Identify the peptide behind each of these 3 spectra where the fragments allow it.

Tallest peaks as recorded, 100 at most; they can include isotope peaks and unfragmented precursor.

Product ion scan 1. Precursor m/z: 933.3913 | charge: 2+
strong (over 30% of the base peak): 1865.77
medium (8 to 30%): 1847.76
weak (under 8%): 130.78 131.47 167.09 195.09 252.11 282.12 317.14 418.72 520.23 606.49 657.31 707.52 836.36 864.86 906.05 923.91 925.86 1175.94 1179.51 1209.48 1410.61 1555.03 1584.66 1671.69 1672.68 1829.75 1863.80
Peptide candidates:
1) HGSSSGSSSSYGQH[+57.0215]GSGSR [very low, 35%]
2) something else [moderate, 65%]
Peak identities:
* 167.09 = a_2
* 195.09 = b_2
* 282.12 = b_3
* 657.31 = y_6
* 836.36 = y_17^2
* 864.86 = y_18^2
* 1179.51 = y_11
* 1209.48 = b_13
* 1584.66 = y_16
* 1671.69 = y_17
* 1865.77 = precursor

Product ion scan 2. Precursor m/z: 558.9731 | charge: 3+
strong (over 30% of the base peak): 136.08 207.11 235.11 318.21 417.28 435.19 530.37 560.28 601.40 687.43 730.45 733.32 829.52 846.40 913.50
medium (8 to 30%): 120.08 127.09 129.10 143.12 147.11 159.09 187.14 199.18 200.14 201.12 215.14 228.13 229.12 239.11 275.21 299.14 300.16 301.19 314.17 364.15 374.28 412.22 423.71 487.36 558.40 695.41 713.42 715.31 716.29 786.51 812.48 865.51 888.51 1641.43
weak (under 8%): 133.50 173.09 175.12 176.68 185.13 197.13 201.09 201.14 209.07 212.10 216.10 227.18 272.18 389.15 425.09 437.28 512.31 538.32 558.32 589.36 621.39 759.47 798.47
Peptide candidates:
1) YAEAPSNIVEALVK[+43.0058]K [high, 90%]
Peak identities:
* 129.10 = y_1-H2O
* 136.08 = imm Y
* 147.11 = y_1
* 173.09 = internal AE-CO
* 185.13 = internal AL
* 200.14 = internal NI-CO
* 201.09 = internal AE
* 201.12 = internal VE-CO
* 201.14 = internal NI-CO 13C
* 207.11 = a_2
* 228.13 = internal NI
* 229.12 = internal VE
* 235.11 = b_2
* 299.14 = internal PSN
* 300.16 = internal VEA
* 301.19 = y_2-NH3
* 314.17 = internal EAL
* 318.21 = y_2
* 364.15 = b_3
* 412.22 = internal PSNI
* 417.28 = y_3
* 435.19 = b_4
* 530.37 = y_4
* 601.40 = y_5
* 713.42 = y_6-NH3
* 715.31 = b_7-H2O
* 716.29 = b_7-NH3
* 730.45 = y_6
* 733.32 = b_7
* 812.48 = y_7-NH3
* 829.52 = y_7
* 846.40 = b_8

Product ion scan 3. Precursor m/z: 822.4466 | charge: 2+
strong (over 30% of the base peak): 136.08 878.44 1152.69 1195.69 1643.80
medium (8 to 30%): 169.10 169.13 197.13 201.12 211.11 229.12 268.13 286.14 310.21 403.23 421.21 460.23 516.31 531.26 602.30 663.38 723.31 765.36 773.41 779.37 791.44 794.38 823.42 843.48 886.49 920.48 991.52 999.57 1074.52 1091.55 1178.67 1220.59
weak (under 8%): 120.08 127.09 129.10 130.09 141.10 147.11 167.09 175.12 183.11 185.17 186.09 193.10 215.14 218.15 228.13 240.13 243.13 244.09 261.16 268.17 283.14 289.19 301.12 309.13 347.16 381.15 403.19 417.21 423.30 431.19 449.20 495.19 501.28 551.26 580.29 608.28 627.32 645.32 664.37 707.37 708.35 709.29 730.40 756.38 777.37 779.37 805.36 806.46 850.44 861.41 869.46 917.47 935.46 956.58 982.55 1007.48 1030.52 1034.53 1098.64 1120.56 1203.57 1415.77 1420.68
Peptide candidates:
1) EVGYPVIIK[+43.0058]AAGGGGGR [high, 90%]
Peak identities:
* 136.08 = imm Y
* 175.12 = y_1
* 186.09 = internal AGG
* 201.12 = a_2
* 211.11 = b_2-H2O
* 229.12 = b_2
* 268.13 = b_3-H2O
* 286.14 = b_3
* 310.21 = internal PVI
* 417.21 = internal VGYP
* 421.21 = a_4
* 423.30 = internal PVII
* 431.19 = b_4-H2O
* 449.20 = b_4
* 460.23 = y_6
* 531.26 = y_7
* 602.30 = y_8
* 627.32 = b_6-H2O
* 645.32 = b_6
* 756.38 = y_9-NH3
* 773.41 = y_9
* 869.46 = y_10-NH3
* 886.49 = y_10
* 982.55 = y_11-NH3
* 999.57 = y_11
* 1098.64 = y_12
* 1178.67 = y_13-NH3
* 1195.69 = y_13
* 1415.77 = y_15

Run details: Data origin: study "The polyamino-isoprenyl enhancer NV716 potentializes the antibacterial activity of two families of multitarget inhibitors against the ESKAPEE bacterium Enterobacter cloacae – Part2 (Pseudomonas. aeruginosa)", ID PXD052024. organism=Pseudomonas aeruginosa BWHPSA046. Target proteins of the cyclophostin/cyclipostin analog inhibitor probe CyC32yne were captured from a total lysate of Pseudomonas aeruginosa PAO1 by click-chemistry activity-based protein profiling. Probe-treated lysate was compared with a DMSO control lysate by label-free proteomics. Digest: trypsin. Data were collected on Q Exactive Plus. Peaks come from MaxQuant's processed lists, in which most multiply charged fragments are given as 1+.